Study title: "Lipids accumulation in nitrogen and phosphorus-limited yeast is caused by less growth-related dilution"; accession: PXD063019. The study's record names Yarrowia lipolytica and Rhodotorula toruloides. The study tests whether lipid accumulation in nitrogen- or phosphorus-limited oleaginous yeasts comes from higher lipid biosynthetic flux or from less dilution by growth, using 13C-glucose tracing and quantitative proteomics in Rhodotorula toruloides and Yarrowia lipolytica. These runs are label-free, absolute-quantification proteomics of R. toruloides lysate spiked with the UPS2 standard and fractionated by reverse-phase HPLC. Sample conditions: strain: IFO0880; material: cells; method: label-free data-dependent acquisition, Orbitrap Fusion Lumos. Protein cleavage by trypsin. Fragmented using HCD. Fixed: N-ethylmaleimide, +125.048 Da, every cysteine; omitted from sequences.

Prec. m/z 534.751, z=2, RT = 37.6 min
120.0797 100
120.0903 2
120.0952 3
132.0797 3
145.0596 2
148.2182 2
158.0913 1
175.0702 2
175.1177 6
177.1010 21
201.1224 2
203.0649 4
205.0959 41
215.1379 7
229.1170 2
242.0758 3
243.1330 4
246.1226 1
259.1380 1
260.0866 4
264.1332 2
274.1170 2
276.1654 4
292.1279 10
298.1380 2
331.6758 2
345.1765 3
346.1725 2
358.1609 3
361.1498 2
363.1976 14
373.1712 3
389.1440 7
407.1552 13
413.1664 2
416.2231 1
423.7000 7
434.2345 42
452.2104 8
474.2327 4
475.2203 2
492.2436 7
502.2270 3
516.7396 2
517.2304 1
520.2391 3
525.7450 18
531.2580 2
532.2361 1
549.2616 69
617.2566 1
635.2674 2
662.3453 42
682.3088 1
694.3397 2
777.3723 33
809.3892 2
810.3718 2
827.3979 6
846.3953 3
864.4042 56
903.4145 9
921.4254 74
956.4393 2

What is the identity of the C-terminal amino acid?
It is arginine (R).

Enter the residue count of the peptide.
Its length is 10 residues.

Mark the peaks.
175.1177: y1 | 276.1654: y2 | 363.1976: y3 | 434.2345: y4 | 549.2616: y5 | 662.3453: y6 | 331.6758: y6++ | 777.3723: y7 | 864.4042: y8 | 921.4254: y9 | 205.0959: b2 | 292.1279: b3 | 407.1552: b4 | 520.2391: b5 | 635.2674: b6 | 158.0913: y1-NH3 | 259.1380: y2-NH3 | 346.1725: y3-NH3 | 416.2231: y4-H2O | 532.2361: y5-NH3 | 846.3953: y8-H2O | 423.7000: y8-H2O++ | 903.4145: y9-H2O | 452.2104: y9-H2O++ | 274.1170: b3-H2O | 389.1440: b4-H2O | 502.2270: b5-H2O | 617.2566: b6-H2O | 177.1010: a2 | 264.1332: a3 | 492.2436: a5 | 525.7450: parent-H2O++ | 145.0596: internal-GS | 175.0702: internal-SD-CO | 201.1224: internal-DL-CO | 203.0649: internal-SD | 229.1170: internal-DL | 242.0758: internal-GSD-H2O | 260.0866: internal-GSD | 373.1712: internal-GSDL | 120.0797: immonium F

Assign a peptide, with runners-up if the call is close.
FGSDLDASTR (0.99)